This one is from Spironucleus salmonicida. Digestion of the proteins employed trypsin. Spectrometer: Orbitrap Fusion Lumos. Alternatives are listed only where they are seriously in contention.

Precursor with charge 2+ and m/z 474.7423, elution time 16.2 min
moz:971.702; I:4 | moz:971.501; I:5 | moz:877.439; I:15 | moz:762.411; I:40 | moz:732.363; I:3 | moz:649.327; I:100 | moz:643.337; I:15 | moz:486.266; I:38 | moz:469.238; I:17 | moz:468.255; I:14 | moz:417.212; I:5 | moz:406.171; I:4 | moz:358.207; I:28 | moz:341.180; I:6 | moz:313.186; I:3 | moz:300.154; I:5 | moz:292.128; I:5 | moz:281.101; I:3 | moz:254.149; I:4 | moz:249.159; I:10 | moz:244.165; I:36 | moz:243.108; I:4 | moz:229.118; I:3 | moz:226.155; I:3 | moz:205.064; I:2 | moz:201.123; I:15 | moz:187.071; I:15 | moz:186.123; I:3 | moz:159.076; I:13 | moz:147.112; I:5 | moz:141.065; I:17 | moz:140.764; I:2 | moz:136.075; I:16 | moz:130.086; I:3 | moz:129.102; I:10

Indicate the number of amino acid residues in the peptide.
Residue count: 8.

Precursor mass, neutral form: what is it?
947.470 Da, where the mass equals 2 times (m/z − 1.00728).

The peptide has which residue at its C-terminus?
K, lysine.

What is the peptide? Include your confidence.
ADLYQNPK - confident

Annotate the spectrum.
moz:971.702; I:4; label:unassigned | moz:971.501; I:5; label:unassigned | moz:877.439; I:15; label:y7 | moz:762.411; I:40; label:y6 | moz:732.363; I:3; label:unassigned | moz:649.327; I:100; label:y5 | moz:643.337; I:15; label:unassigned | moz:486.266; I:38; label:y4 | moz:469.238; I:17; label:y4-NH3 | moz:468.255; I:14; label:y4-H2O | moz:417.212; I:5; label:unassigned | moz:406.171; I:4; label:internal-YQN | moz:358.207; I:28; label:y3 | moz:341.180; I:6; label:y3-NH3 | moz:313.186; I:3; label:unassigned | moz:300.154; I:5; label:b3 | moz:292.128; I:5; label:internal-YQ | moz:281.101; I:3; label:unassigned | moz:254.149; I:4; label:unassigned | moz:249.159; I:10; label:unassigned | moz:244.165; I:36; label:y2 | moz:243.108; I:4; label:internal-QN | moz:229.118; I:3; label:internal-DL | moz:226.155; I:3; label:y2-H2O | moz:205.064; I:2; label:unassigned | moz:201.123; I:15; label:internal-DL-CO | moz:187.071; I:15; label:b2 | moz:186.123; I:3; label:unassigned | moz:159.076; I:13; label:a2 | moz:147.112; I:5; label:y1 | moz:141.065; I:17; label:unassigned | moz:140.764; I:2; label:unassigned | moz:136.075; I:16; label:imm. Y | moz:130.086; I:3; label:y1-NH3 | moz:129.102; I:10; label:y1-H2O

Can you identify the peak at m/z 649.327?
Peak at m/z 649.327, assigned y5: the last 5 residues (YQNPK), charge 1+.

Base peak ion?
m/z 649.327 is identified as y5, representing the last 5 residues (YQNPK), charge 1+.